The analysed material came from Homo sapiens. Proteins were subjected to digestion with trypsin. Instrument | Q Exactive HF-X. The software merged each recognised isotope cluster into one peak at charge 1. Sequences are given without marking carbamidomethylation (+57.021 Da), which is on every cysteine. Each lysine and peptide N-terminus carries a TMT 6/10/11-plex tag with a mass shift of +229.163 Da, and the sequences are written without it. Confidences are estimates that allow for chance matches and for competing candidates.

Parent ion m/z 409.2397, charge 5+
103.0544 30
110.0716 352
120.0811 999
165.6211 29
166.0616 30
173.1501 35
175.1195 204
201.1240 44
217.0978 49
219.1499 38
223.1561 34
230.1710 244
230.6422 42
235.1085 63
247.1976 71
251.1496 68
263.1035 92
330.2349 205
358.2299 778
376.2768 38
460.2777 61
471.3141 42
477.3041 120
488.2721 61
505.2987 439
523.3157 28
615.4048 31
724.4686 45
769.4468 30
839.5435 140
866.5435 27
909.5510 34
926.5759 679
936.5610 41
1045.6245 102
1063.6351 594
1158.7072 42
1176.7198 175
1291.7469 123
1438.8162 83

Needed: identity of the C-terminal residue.
Arginine (R)

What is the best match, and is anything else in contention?
1) QFVFDLHSGKLHR (prob. 99%)

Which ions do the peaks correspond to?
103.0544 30 ?
110.0716 352 imm(H)
120.0811 999 imm(F)
165.6211 29 ?
166.0616 30 ?
173.1501 35 ?
175.1195 204 y1
201.1240 44 ?
217.0978 49 ?
219.1499 38 ?
223.1561 34 LH-CO internal
230.1710 244 intact tag
230.6422 42 ?
235.1085 63 FD-CO internal
247.1976 71 ?
251.1496 68 LH internal
263.1035 92 FD internal
330.2349 205 a1
358.2299 778 b1
376.2768 38 ?
460.2777 61 ?
471.3141 42 ?
477.3041 120 a2
488.2721 61 b2-NH3
505.2987 439 b2
523.3157 28 y7-H2O++
615.4048 31 SGKL internal
724.4686 45 ?
769.4468 30 y11++
839.5435 140 y5
866.5435 27 ?
909.5510 34 y6-NH3
926.5759 679 y6
936.5610 41 ?
1045.6245 102 y7-H2O
1063.6351 594 y7
1158.7072 42 y8-H2O
1176.7198 175 y8
1291.7469 123 y9
1438.8162 83 y10

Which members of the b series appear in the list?
b1 and b2.